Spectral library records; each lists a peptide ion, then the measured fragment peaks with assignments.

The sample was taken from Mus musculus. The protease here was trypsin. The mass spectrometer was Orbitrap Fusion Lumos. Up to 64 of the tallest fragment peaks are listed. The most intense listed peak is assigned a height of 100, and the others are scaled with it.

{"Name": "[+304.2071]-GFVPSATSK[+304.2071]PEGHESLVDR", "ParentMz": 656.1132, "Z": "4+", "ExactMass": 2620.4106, "peakList": [[110.07, 15.09, "immonium H"], [119.12, 8.25], [120.08, 10.54, "immonium F"], [121.12, 9.72], [157.10, 8.31, "internal-PS-CO"], [167.08, 10.43, "internal-PS-H2O"], [173.15, 3.05], [175.12, 29.35, "y1"], [185.09, 9.35, "internal-PS"], [195.09, 3.58, "internal-GH"], [211.01, 4.62], [230.17, 13.22], [238.12, 9.54, "internal-PSA-H2O"], [256.13, 3.90, "internal-PSA"], [305.22, 22.52, "tag ion"], [339.17, 5.18], [362.24, 24.60, "b1"], [388.29, 21.84], [389.21, 3.71, "y3"], [393.19, 4.13], [428.22, 4.60, "y7++"], [451.32, 5.14], [474.23, 4.36], [481.31, 25.35, "a2"], [502.33, 7.84], [508.30, 3.48], [509.31, 100.00, "b2"], [520.34, 4.85, "internal-SK[+304.2071]"], [550.23, 3.77, "internal-PEGHE"], [566.32, 3.67], [569.78, 4.83, "y10++"], [570.28, 6.25, "y10++ iso1"], [580.38, 20.96, "a3"], [589.33, 18.10, "y5"], [603.38, 4.32, "internal-TSK[+304.2071]-H2O"], [607.37, 3.42], [608.38, 92.14, "b3"], [621.39, 4.76, "internal-TSK[+304.2071]"], [700.37, 3.71, "y6-H2O"], [718.37, 18.52, "y6"], [742.44, 4.49, "b9++"], [761.44, 4.27], [774.45, 6.29, "b5-H2O"], [792.46, 6.77, "b5"], [829.45, 4.98, "y12++"], [829.96, 5.81, "y12++ iso1"], [832.50, 6.59], [837.45, 3.78], [855.44, 6.57, "y7"], [863.50, 4.49, "b6"], [876.52, 3.90, "internal-PSATSK[+304.2071]"], [879.98, 3.71, "y13++"], [880.47, 6.74, "y13++ iso1"], [912.46, 20.32, "y8"], [959.01, 3.37, "y15++"], [964.43, 5.73], [1007.54, 6.69, "y16++"], [1008.03, 6.50], [1041.50, 6.51, "y9"], [1120.55, 3.83, "y10-H2O"], [1138.55, 46.46, "y10"], [1155.65, 7.94], [1156.66, 10.42], [1859.95, 3.29]]}
Chance of being right: 99%

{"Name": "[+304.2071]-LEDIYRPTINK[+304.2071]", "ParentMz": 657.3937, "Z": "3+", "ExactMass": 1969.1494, "peakList": [[102.06, 11.76, "immonium E"], [110.07, 29.27], [112.09, 11.35, "immonium R-NH3"], [120.08, 12.38], [136.08, 38.93, "immonium Y"], [159.09, 15.36], [173.15, 12.56], [175.12, 18.60], [230.17, 69.01], [233.18, 8.90], [305.22, 48.51, "tag ion"], [323.23, 9.89], [376.25, 10.80], [388.29, 19.92], [390.31, 14.13, "a1"], [418.30, 29.70, "b1"], [451.32, 62.84, "y1"], [460.35, 15.38], [523.32, 15.37], [526.84, 15.98], [547.34, 13.26, "b2"], [548.37, 9.98], [565.37, 26.11, "y2"], [580.37, 16.95], [637.40, 13.41], [647.41, 10.25], [648.41, 10.60], [654.91, 29.63, "y8++"], [662.37, 81.19, "b3"], [678.45, 9.28, "y3"], [721.44, 15.64], [751.42, 11.03, "b10-H2O++"], [769.44, 18.23], [775.46, 32.44, "b4"], [835.35, 10.25], [871.00, 12.14], [876.54, 35.60, "y5"], [877.53, 8.82], [899.01, 14.67], [899.52, 21.98], [905.02, 20.45], [907.53, 49.20], [908.03, 100.00], [938.51, 13.12, "b5"], [939.51, 11.85], [946.52, 15.20], [1152.68, 24.65], [1153.68, 35.60], [1157.66, 19.54], [1364.72, 9.04], [1365.72, 11.22], [1381.74, 9.71], [1382.76, 17.83], [1585.87, 15.21], [1640.89, 12.01], [1641.91, 14.18], [1642.92, 17.90], [1643.89, 19.92], [1647.92, 23.99], [1657.92, 57.18], [1659.93, 98.82], [1660.91, 39.42], [1661.91, 47.12], [1662.95, 18.37]]}
Chance of being right: 99%

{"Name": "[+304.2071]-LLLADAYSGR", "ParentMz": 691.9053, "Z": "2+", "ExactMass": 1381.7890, "peakList": [[101.07, 4.75], [110.07, 23.89], [112.09, 7.41, "immonium R-NH3"], [115.09, 4.14], [116.07, 3.61], [120.08, 17.00], [136.08, 25.34, "immonium Y"], [141.10, 4.26], [158.09, 10.72, "y1-NH3"], [159.09, 5.72], [175.12, 20.24, "y1"], [183.15, 6.59], [212.10, 6.15], [215.12, 3.61, "y2-NH3"], [230.17, 22.57], [233.18, 4.66], [302.15, 11.80, "y3-NH3"], [305.22, 23.01, "tag ion"], [319.18, 4.16, "y3"], [323.23, 10.62], [329.69, 4.07], [348.22, 5.33], [348.27, 4.56], [361.20, 6.47], [371.20, 4.25, "internal-LADA"], [375.19, 6.13], [388.29, 5.78], [390.30, 8.75, "a1"], [404.28, 5.65], [418.30, 25.36, "b1"], [442.28, 6.90], [451.32, 33.61], [465.21, 3.86, "y4-NH3"], [480.74, 6.46], [482.24, 3.83, "y4"], [531.39, 17.82, "b2"], [535.26, 5.18, "y5-H2O"], [536.25, 4.21, "y5-NH3"], [553.28, 100.00, "y5"], [562.35, 3.82], [579.38, 6.06], [589.35, 5.82], [604.40, 4.00], [644.47, 10.66, "b3"], [651.28, 3.84, "y6-NH3"], [668.31, 6.23, "y6"], [715.51, 4.79, "b4"], [721.38, 5.11], [739.34, 7.61, "y7"], [749.38, 10.15], [830.53, 20.38, "b5"], [852.43, 7.49, "y8"], [901.57, 9.26, "b6"], [965.50, 11.55, "y9"], [1078.60, 4.15], [1135.63, 4.32], [1153.64, 7.97], [1208.69, 4.10, "b9"], [1209.66, 9.44], [1210.66, 13.68], [1221.66, 18.31], [1222.68, 3.70], [1226.68, 40.61], [1227.68, 76.09]]}
Chance of being right: 99%

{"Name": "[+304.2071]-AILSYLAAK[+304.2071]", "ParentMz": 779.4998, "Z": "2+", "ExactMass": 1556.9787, "peakList": [[107.48, 2.51], [108.87, 2.58], [120.08, 4.19], [136.08, 10.13, "immonium Y"], [173.15, 6.51], [175.12, 3.69], [230.17, 43.19], [233.18, 6.29], [248.20, 3.73], [274.40, 2.78], [280.77, 3.34], [296.20, 4.54], [305.22, 34.56, "tag ion"], [307.23, 3.00], [348.26, 26.01, "a1"], [364.19, 3.73, "internal-LSY"], [376.25, 100.00, "b1"], [388.29, 5.11], [390.31, 3.51], [435.28, 4.21, "y5++"], [451.32, 45.21, "y1"], [461.34, 14.26, "a2"], [489.34, 79.17, "b2"], [522.36, 41.96, "y2"], [531.29, 7.27], [574.43, 6.47, "a3"], [593.40, 45.83, "y3"], [602.42, 54.50, "b3"], [661.46, 6.69, "a4"], [671.45, 20.92, "b4-H2O"], [689.45, 51.36, "b4"], [706.48, 26.67, "y4"], [707.47, 3.13], [745.39, 3.13], [800.45, 3.36], [801.46, 3.69], [806.51, 4.72], [824.52, 17.29, "a5"], [829.73, 3.40], [834.51, 33.73, "b5-H2O"], [852.52, 37.10, "b5"], [869.54, 14.17, "y5"], [915.53, 4.04], [937.61, 5.48, "a6"], [956.58, 21.26, "y6"], [965.60, 40.41, "b6"], [1036.64, 26.21, "b7"], [1037.66, 4.45], [1069.67, 14.73, "y7"], [1107.68, 9.14, "b8"], [1125.68, 3.25], [1182.73, 4.63], [1328.84, 4.44], [1396.83, 8.86], [1401.88, 18.07], [1402.91, 22.59], [1403.87, 20.92], [1404.71, 3.71]]}
Chance of being right: 99%